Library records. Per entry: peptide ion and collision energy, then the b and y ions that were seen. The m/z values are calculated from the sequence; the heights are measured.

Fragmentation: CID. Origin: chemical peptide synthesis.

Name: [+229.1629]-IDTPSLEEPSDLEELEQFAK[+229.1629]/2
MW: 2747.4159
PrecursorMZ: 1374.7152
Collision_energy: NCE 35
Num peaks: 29
447.313 10 y2
458.281 56 b2
559.329 25 b3
594.381 14 y3
722.440 23 y4
725.885 4 y10++
743.414 13 b5
851.482 14 y5
856.498 23 b6
964.567 20 y6
985.540 50 b7
1093.609 22 y7
1095.554 7 y17++
1114.583 83 b8
1146.078 2 y18++
1211.636 2 b9
1222.652 11 y8
1298.668 5 b10
1335.736 76 y9
1413.695 48 b11
1450.763 5 y10
1526.779 11 b12
1537.795 6 y11
1634.848 100 y12
1655.821 13 b13
1763.890 25 y13
1784.864 13 b14
1892.933 14 y14
1897.948 11 b15

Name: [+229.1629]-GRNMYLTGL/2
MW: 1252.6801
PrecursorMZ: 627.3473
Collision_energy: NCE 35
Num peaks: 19
189.123 3 y2
290.171 9 y3
344.692 8 b4++
403.255 5 y4
426.223 35 b5++
443.293 5 b2
482.765 62 b6++
484.255 8 y8++
533.289 96 b7++
557.336 5 b3
561.800 100 b8++
566.318 2 y5
688.376 7 b4
697.359 1 y6
851.440 16 b5
964.524 29 b6
967.503 3 y8
1065.571 5 b7
1122.593 3 b8

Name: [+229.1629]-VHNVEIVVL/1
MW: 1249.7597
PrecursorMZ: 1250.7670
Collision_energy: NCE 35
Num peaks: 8
466.298 3 b2
580.340 8 b3
679.409 13 b4
808.451 35 b5
921.536 56 b6
922.536 7 y8
1020.604 100 b7
1119.672 100 b8

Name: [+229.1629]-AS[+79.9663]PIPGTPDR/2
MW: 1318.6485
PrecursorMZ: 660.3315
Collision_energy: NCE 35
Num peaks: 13
273.138 3 y5++
301.207 5 b1
387.199 6 y3
468.206 25 b2
488.246 2 y4
545.268 1 y5
565.258 2 b3
642.321 66 y6
678.343 38 b4
755.405 1 y7
832.417 1 b6
852.457 100 y8
1145.544 7 b9

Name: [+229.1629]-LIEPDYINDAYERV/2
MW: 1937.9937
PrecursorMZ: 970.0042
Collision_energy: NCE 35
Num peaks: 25
274.187 1 y2
343.254 26 b1
456.338 31 b2
566.293 3 y4
585.381 72 b3
637.330 75 y5
682.434 2 b4
752.357 4 y6
797.461 86 b5
798.881 26 y13++
866.400 7 y7
911.465 9 b13++
960.524 2 b6
979.484 5 y8
1073.608 13 b7
1142.548 100 y9
1187.651 6 b8
1257.575 4 y10
1302.678 61 b9
1354.627 86 y11
1373.715 8 b10
1483.670 20 y12
1536.778 3 b11
1596.754 27 y13
1665.821 6 b12

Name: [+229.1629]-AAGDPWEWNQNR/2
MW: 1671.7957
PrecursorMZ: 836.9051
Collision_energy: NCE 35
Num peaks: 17
301.207 4 b1
372.244 4 b2
417.220 1 y3
429.266 4 b3
531.263 2 y4
544.293 90 b4
622.776 1 y9++
717.343 12 y5
827.425 7 b6
846.385 1 y6
956.468 9 b7
1032.465 1 y7
1129.517 100 y8
1142.547 2 b8
1301.566 2 y10
1372.603 4 y11
1498.691 2 b11

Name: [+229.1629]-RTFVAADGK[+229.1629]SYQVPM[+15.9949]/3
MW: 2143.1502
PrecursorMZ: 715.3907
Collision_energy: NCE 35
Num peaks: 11
263.106 11 y2
362.174 1 y3
490.233 1 y4
495.782 13 b7++
702.922 4 b9++
746.438 1 b10++
827.969 5 b11++
891.999 39 b12++
941.533 100 b13++
990.557 4 b7
1154.608 4 y8

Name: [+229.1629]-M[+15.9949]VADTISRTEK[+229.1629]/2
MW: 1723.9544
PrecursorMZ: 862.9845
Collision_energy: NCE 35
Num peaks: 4
376.276 33 y1
532.319 33 y7++
662.338 33 b4
1063.631 100 y7

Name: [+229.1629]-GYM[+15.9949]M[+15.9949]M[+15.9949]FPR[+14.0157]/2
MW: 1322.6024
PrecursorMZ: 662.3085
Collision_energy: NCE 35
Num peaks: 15
189.135 5 y1
286.187 23 y2
287.192 13 b1
433.256 11 y3
450.255 21 b2
519.216 7 y7++
580.291 14 y4
597.290 100 b3
727.327 9 y5
744.326 20 b4
874.362 11 y6
891.361 26 b5
1037.425 17 y7
1038.430 91 b6
1135.482 14 b7

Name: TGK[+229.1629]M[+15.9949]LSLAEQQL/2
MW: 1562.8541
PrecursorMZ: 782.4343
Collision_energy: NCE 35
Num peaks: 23
260.160 5 y2
388.219 7 y3
432.247 1 b6++
488.789 5 b7++
516.334 8 b3
517.262 5 y4
524.307 5 b8++
588.299 24 y5
652.858 52 b10++
663.370 11 b4
701.383 11 y6
703.400 6 y10++
716.887 100 b11++
731.910 2 y11++
788.415 1 y7
863.486 20 b6
901.499 4 y8
976.570 54 b7
1047.607 56 b8
1048.534 26 y9
1176.650 46 b9
1304.708 29 b10
1405.792 2 y10

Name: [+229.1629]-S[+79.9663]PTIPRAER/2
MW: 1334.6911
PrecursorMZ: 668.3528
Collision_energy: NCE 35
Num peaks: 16
304.162 1 y2
375.199 5 y3
397.169 31 b1
470.272 5 y8++
481.257 2 b6++
516.776 3 b7++
581.297 12 b8++
595.269 10 b3
628.353 100 y5
708.353 10 b4
741.437 8 y6
842.484 2 y7
939.537 47 y8
961.507 2 b6
1032.544 2 b7
1161.587 21 b8